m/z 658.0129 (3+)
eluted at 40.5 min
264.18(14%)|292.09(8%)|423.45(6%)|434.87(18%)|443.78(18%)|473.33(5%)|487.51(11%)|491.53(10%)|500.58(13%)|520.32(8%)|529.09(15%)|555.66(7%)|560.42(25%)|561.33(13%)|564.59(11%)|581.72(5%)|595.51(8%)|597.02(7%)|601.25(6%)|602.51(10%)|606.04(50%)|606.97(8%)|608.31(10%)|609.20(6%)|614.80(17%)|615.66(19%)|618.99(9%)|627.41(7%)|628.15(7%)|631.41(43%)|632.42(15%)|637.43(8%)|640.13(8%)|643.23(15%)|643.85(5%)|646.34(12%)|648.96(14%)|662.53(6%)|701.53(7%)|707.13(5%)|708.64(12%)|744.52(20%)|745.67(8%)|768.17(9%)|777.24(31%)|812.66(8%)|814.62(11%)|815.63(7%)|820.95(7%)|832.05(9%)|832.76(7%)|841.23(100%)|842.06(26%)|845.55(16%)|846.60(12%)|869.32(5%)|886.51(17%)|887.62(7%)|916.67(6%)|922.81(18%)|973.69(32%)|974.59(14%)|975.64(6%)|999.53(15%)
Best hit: [Carbamidomethyl]-AYGAHNNTLGATLAGEVKK (0.80)
Peak labels:
y_5	560.42
y_6 +A	631.41
y_7 +L	744.52
y_8 +T	845.55
y_8^2	423.45
y_9 +A	916.67
y_10 +G	973.69
y_10^2	487.51
y_14^2	708.64
y_15^2 +H	777.24
y_16^2 +A	812.66
y_17^2 +G	841.23
y_18^2 +Y	922.81
y_18^3	615.66
b_2 +[Carbamidomethyl]-AY	292.09
b_8	886.51
b_8^2	443.78
b_9 +L	999.53
b_9^2	500.58
b_10^2 +G	529.09
b_11^2 +A	564.59
b_12^2 +T	614.80
b_14^2 +LA	707.13
b_8-NH3	869.32
b_9-H2O^2	491.53
b_12-H2O^2	606.04
b_13-H2O^2	662.53
a_2	264.18
y_13^3 or b_8-H2O^2	434.87
y_6 iso1	632.42
y_7 iso1	745.67
b_8 iso1	887.62
y_10 iso1	974.59

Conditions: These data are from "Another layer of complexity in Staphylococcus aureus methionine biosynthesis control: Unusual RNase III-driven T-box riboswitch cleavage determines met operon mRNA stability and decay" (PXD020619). Sample origin: Staphylococcus aureus subsp. aureus str. Newman. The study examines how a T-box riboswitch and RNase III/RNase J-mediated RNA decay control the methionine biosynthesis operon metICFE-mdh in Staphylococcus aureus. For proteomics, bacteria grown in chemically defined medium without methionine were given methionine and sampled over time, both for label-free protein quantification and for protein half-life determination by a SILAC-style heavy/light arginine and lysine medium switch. Recorded for this sample: strain: Newman; material: cells; medium: chemically defined medium without methionine; treatment: methionine addition after methionine deprivation; dose: 10 mM methionine; time: 60 min after methionine addition; method: Orbitrap Elite, label-free. Protease: trypsin. Fragmented using CID. Expect fragment mass errors of up to 0.5 m/z.